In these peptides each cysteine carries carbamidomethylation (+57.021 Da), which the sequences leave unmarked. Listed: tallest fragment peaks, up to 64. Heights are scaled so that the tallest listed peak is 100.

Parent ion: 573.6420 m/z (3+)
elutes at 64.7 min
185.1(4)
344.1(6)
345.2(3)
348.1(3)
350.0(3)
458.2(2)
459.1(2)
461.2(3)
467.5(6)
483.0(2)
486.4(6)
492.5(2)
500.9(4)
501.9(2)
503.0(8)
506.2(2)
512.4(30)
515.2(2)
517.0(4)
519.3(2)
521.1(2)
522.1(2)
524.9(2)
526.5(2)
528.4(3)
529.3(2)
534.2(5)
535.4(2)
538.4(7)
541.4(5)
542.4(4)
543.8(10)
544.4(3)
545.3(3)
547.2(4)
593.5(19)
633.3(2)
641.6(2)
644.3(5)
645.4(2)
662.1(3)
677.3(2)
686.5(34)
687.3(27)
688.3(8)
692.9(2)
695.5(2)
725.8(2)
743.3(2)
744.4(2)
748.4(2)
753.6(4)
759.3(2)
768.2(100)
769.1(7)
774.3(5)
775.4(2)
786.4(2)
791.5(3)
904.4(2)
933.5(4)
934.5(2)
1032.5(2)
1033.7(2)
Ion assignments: 461.2 = y4, 687.3 = y6 +PE, 344.1 = y6^2+, 786.4 = y7 +V, 486.4 = y9^2+ +GK, 543.8 = y10^2+ +D, 593.5 = y11^2+ +V, 686.5 = y12^2+ +W, 768.2 = y13^2+ +Y, 512.4 = y13^3+, 185.1 = b2 +AL, 348.1 = b3 +Y, 534.2 = b4 +W, 633.3 = b5 +V, 748.4 = b6 +D, 933.5 = b8 +GK, 1032.5 = b9 +V, 535.4 = b4 isotope, 688.3 = y6 isotope, 934.5 = b8 isotope
Leading candidate: ALYWVDGKVPEQVSK
P(correct): 0.99
Modifications: none | Calculated monoisotopic mass: 1717.9039 Da | Precursor mass error: +0.1 ppm | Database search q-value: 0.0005 | From protein: Apolipoprotein B (APOB, A0A8V0XV56) | Residues: 710-724 | Precursor neutral mass: 1717.904 Da

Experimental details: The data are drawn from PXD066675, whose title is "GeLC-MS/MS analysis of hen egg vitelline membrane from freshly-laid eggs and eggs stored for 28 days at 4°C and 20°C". The specimen is from Gallus gallus. The sample: strain: Lohmann Tradition laying hens; material: egg vitelline membrane; time: 28 days storage; treatment: storage at 20 °C. Proteolysis was carried out with trypsin. Data were collected on LTQ Orbitrap Velos. The fragment scans are low resolution (about ±0.5 m/z).